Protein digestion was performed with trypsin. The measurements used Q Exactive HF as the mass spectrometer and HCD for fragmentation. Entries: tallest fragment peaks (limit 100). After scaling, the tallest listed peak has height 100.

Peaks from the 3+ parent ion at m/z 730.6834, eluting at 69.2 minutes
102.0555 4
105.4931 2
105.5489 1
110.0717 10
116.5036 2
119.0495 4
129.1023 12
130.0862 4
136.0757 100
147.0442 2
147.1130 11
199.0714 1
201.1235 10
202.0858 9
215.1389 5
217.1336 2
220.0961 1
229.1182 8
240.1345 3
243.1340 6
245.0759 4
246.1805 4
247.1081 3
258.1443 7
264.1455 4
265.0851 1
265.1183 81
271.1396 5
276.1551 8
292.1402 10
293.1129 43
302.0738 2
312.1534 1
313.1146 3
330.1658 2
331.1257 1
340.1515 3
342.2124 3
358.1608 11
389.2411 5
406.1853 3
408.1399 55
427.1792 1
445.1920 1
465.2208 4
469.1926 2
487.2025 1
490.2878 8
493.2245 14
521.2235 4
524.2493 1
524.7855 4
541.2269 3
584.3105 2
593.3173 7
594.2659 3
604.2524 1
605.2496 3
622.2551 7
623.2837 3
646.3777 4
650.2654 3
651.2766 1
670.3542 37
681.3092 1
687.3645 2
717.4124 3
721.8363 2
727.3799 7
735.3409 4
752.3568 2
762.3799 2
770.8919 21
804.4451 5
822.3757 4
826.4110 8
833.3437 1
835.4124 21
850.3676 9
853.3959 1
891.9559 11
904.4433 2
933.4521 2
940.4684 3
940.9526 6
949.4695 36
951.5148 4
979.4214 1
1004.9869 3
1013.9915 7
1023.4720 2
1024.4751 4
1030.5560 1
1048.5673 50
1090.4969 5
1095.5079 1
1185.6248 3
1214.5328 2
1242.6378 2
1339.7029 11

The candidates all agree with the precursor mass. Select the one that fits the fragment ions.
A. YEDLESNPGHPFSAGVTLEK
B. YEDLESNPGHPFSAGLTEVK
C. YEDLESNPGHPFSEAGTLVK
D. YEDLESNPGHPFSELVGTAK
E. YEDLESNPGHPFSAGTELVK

(A)

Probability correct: 0.99
Interpreted peaks:
136.0757  immonium Y
265.1183  a2
408.1399  b3
1048.5673  y10
293.1129  b2
670.3542  y13++
949.4695  y18++
770.8919  y15++
835.4124  y16++
129.1023  y1-H2O
147.1130  y1
891.9559  y17++
1339.7029  y13
358.1608  int EDL
110.0717  immonium H
201.1235  int VT
292.1402  int PGH
826.4110  y16-H2O++
490.2878  y4
229.1182  int DL
276.1551  y2
1013.9915  y19++
727.3799  y14++
258.1443  y2-H2O
593.3173  y11++
243.1340  int LE
940.9526  y18-NH3++
389.2411  y3
804.4451  y8
215.1389  int TL
524.7855  y10++
245.0759  int ED
102.0555  immonium E
646.3777  y6
130.0862  y1-NH3
951.5148  y9
521.2235  b4
650.2654  b5
1004.9869  y19-H2O++
1185.6248  y11
940.4684  y18-H2O++
406.1853  int NPGH
340.1515  int EDL-H2O
313.1146  int ESN-H2O
717.4124  y7
584.3105  y11-H2O++
1242.6378  y12
762.3799  y15-NH3++
330.1658  int LES
487.2025  int EDLE
331.1257  int ESN
312.1534  int LES-H2O
1030.5560  y10-H2O
445.1920  int DLES